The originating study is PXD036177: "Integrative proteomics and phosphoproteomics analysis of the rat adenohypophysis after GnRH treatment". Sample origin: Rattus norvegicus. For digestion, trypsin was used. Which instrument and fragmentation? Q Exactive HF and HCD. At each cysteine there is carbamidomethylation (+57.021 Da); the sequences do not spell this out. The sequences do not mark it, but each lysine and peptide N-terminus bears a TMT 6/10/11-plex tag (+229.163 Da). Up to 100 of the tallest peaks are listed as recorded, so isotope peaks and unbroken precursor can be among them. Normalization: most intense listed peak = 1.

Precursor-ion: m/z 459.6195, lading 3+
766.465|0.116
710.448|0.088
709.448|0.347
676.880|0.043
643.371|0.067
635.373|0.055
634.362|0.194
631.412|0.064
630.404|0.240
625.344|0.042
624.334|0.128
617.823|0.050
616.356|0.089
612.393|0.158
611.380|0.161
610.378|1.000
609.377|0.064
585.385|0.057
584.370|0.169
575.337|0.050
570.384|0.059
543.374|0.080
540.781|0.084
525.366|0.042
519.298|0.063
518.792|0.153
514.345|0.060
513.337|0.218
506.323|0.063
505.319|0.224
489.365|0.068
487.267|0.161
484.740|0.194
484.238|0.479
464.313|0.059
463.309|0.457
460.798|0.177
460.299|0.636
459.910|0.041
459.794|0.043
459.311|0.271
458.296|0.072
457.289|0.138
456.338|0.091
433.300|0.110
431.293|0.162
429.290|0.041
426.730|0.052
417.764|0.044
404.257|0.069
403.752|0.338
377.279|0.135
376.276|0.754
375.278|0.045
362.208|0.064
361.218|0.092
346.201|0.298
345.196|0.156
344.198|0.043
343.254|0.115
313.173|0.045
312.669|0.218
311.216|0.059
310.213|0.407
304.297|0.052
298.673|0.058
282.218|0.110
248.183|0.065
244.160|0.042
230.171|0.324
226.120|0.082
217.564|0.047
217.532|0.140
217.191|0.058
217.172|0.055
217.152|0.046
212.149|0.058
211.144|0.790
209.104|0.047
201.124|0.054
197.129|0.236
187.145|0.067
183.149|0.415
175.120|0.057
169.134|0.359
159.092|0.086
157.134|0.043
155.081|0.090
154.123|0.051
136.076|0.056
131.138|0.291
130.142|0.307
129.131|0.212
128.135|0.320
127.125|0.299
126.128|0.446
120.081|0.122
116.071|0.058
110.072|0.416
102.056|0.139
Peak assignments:
102.056: immonium E
126.128: tag reporter
127.125: tag reporter
128.135: tag reporter
129.131: tag reporter
130.142: tag reporter
131.138: tag reporter
230.171: tag ion
343.254: b1
376.276: y1
377.279: y1 13C
456.338: b2
505.319: y2
506.323: y2 13C
543.374: b3
612.393: b4-H2O
616.356: y3-H2O
630.404: b4
631.412: b4 13C
634.362: y3
Proposed peptides:
* IISSIEQ(deam)K | 0.99
Error: +2.8 ppm
Bond coverage: 7 of 7
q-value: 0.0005
From protein: 14-3-3 protein epsilon (Ywhae, P62260)
Protein positions: 62-69
Taxon: Rattus norvegicus
Observed mass: 1375.837 Da
Stretches of unproven order: none